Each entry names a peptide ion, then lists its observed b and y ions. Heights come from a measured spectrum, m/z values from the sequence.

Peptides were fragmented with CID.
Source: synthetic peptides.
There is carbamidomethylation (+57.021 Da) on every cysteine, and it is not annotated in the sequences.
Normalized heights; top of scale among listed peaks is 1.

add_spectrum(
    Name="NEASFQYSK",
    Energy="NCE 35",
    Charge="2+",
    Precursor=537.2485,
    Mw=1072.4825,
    m_z=[234.145, 244.093, 315.130, 397.208, 402.162, 480.227, 525.267, 672.335, 677.289, 759.367, 830.404, 840.352, 927.384, 959.447],
    abundance=[0.04, 0.35, 0.21, 0.11, 0.09, 0.05, 0.12, 0.20, 0.03, 0.52, 1.00, 0.03, 0.04, 0.01],
    ion=["y2", "b2", "b3", "y3", "b4", "y8 2+", "y4", "y5", "b6", "y6", "y7", "b7", "b8", "y8"]
)

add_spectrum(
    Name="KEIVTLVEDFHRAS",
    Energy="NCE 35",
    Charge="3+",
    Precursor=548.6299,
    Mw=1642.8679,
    m_z=[235.627, 258.145, 309.161, 333.188, 366.675, 371.229, 392.252, 431.196, 470.247, 480.730, 514.287, 537.272, 571.345, 587.796, 617.315, 637.330, 656.351, 684.429, 693.872, 732.342, 734.401, 758.394, 769.920, 783.497, 861.385, 912.540, 960.453, 1027.567, 1174.585],
    abundance=[0.04, 0.02, 0.15, 0.11, 0.07, 0.02, 0.02, 0.11, 0.21, 0.10, 0.10, 0.14, 0.03, 0.14, 0.09, 0.16, 0.06, 0.17, 0.45, 0.15, 0.05, 1.00, 0.06, 0.07, 0.18, 0.03, 0.07, 0.07, 0.03],
    ion=["y4 2+", "b2", "y5 2+", "y3", "y6 2+", "b3", "b7 2+", "y7 2+", "y4", "y8 2+", "b9 2+", "y9 2+", "b5", "y10 2+", "y5", "y11 2+", "b11 2+", "b6", "y12 2+", "y6", "b12 2+", "y13 2+", "b13 2+", "b7", "y7", "b8", "y8", "b9", "y10"]
)

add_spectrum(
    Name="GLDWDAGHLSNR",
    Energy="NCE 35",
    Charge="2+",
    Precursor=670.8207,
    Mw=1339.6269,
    m_z=[286.140, 289.162, 342.183, 376.194, 377.701, 426.685, 435.215, 472.219, 483.227, 489.278, 528.255, 583.765, 585.768, 587.246, 626.337, 642.310, 658.283, 683.358, 715.305, 754.395, 852.363, 869.422, 965.448, 1052.480, 1055.502, 1166.522, 1170.529],
    abundance=[0.07, 0.06, 0.02, 0.37, 0.10, 0.03, 0.06, 0.08, 0.01, 0.43, 1.00, 0.01, 0.80, 0.21, 0.40, 0.10, 0.17, 0.67, 0.08, 0.83, 0.33, 0.65, 0.40, 0.10, 0.12, 0.05, 0.08],
    ion=["b3", "y2", "y6 2+", "y3", "y7 2+", "b8 2+", "y8 2+", "b4", "b9 2+", "y4", "y9 2+", "b11 2+", "y10 2+", "b5", "y5", "y11 2+", "b6", "y6", "b7", "y7", "b8", "y8", "b9", "b10", "y9", "b11", "y10"]
)

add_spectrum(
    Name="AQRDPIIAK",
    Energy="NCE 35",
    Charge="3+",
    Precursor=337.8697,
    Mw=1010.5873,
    m_z=[147.113, 166.121, 178.606, 200.103, 218.150, 222.663, 236.119, 271.189, 284.646, 328.703, 331.234, 356.204, 397.730, 406.753, 433.248, 444.318, 471.231, 541.371, 568.284, 681.368],
    abundance=[0.05, 0.02, 0.02, 0.05, 0.06, 0.01, 1.00, 0.24, 0.12, 0.08, 0.85, 0.02, 0.06, 0.21, 0.03, 0.05, 0.26, 0.44, 0.07, 0.02],
    ion=["y1", "y3 2+", "b3 2+", "b2", "y2", "y4 2+", "b4 2+", "y5 2+", "b5 2+", "y6 2+", "y3", "b3", "b7 2+", "y7 2+", "b8 2+", "y4", "b4", "y5", "b5", "b6"]
)

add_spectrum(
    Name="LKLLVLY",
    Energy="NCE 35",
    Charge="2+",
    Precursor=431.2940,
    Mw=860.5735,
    m_z=[182.081, 242.186, 295.165, 340.757, 355.270, 374.752, 394.234, 468.354, 507.318, 567.423, 620.402, 680.507, 748.497],
    abundance=[0.61, 0.29, 0.50, 0.08, 0.04, 0.02, 0.41, 0.48, 0.04, 0.46, 0.38, 1.00, 0.06],
    ion=["y1", "b2", "y2", "b6 2+", "b3", "y6 2+", "y3", "b4", "y4", "b5", "y5", "b6", "y6"]
)

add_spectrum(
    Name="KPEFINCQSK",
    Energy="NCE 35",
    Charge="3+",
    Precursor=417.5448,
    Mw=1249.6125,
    m_z=[147.113, 226.155, 234.145, 251.637, 261.621, 308.179, 318.642, 355.198, 362.203, 365.200, 375.184, 445.215, 448.718, 502.266, 509.245, 513.240, 522.234, 552.761, 561.766, 615.350, 636.277, 729.393],
    abundance=[0.07, 0.09, 0.14, 0.02, 0.12, 0.32, 0.47, 0.07, 0.14, 0.41, 0.11, 0.14, 0.04, 1.00, 0.14, 0.04, 0.56, 0.15, 0.02, 0.37, 0.73, 0.05],
    ion=["y1", "b2", "y2", "b4 2+", "y4 2+", "b5 2+", "y5 2+", "b3", "y3", "b6 2+", "y6 2+", "b7 2+", "y7 2+", "b4", "b8 2+", "y8 2+", "y4", "b9 2+", "y9 2+", "b5", "y5", "b6"]
)

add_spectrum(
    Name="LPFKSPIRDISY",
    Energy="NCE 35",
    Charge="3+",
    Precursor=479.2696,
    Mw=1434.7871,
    m_z=[182.081, 211.144, 269.113, 432.235, 527.806, 584.348, 613.332, 627.864, 653.325, 661.859],
    abundance=[0.11, 0.01, 0.05, 0.01, 0.06, 0.21, 0.21, 1.00, 0.03, 0.51],
    ion=["y1", "b2", "y2", "y7 2+", "b9 2+", "b10 2+", "y10 2+", "b11 2+", "y5", "y11 2+"]
)

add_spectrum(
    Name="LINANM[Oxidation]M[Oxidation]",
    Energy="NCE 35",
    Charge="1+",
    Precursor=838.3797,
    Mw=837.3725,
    m_z=[313.089, 341.218, 412.255, 427.132, 498.169, 526.298, 612.212, 673.334, 725.296],
    abundance=[0.28, 0.01, 0.03, 0.57, 0.28, 0.18, 1.00, 0.55, 0.03],
    ion=["y2", "b3", "b4", "y3", "y4", "b5", "y5", "b6", "y6"]
)